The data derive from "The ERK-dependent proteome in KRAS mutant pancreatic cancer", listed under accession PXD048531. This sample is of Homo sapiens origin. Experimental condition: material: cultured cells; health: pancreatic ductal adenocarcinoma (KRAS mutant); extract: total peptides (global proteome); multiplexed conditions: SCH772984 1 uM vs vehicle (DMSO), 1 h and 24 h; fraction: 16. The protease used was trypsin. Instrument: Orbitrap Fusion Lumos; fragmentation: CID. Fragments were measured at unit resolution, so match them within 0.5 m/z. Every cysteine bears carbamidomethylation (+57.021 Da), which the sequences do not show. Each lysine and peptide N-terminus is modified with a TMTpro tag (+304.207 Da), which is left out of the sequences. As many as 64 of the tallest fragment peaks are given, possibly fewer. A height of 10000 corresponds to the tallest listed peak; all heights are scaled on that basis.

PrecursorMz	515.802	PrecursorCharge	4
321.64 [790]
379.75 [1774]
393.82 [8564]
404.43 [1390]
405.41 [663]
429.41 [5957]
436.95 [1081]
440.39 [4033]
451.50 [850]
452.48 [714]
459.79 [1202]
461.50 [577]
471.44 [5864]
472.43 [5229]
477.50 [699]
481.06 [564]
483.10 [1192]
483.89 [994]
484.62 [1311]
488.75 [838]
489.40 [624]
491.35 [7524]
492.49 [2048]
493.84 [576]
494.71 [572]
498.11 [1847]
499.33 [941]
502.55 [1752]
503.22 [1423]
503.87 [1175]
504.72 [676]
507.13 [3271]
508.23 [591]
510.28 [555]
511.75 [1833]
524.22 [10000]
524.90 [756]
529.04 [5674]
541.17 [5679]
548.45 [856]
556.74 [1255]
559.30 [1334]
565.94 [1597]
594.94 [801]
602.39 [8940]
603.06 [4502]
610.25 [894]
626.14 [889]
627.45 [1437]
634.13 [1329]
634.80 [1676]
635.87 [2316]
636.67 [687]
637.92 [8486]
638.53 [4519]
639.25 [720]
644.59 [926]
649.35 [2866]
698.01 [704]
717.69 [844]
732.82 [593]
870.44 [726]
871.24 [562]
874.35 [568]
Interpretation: ADTGHAFLAKPPAR
Assignment confidence: 99%
Mods: only the fixed ones; Monoisotopic mass: 2059.1824 Da; Share of listed intensity explained: 57%; Bond coverage: 8 of 13; Organism: Homo sapiens; Neutral mass: 2059.179 Da
What each peak is: 393.82 -> b5^2+; 429.41 -> b6^2+; 436.95 -> y5^2+; 440.39 -> y4; 471.44 -> y10^3+; 491.35 -> b2; 492.49 -> b2 isotope; 503.22 -> b7^2+; 524.22 -> y12^3+; 529.04 -> y7^2+; 541.17 -> b10^3+; 559.30 -> b8^2+; 594.94 -> b9^2+; 602.39 -> y8^2+; 637.92 -> y9^2+; 649.35 -> b4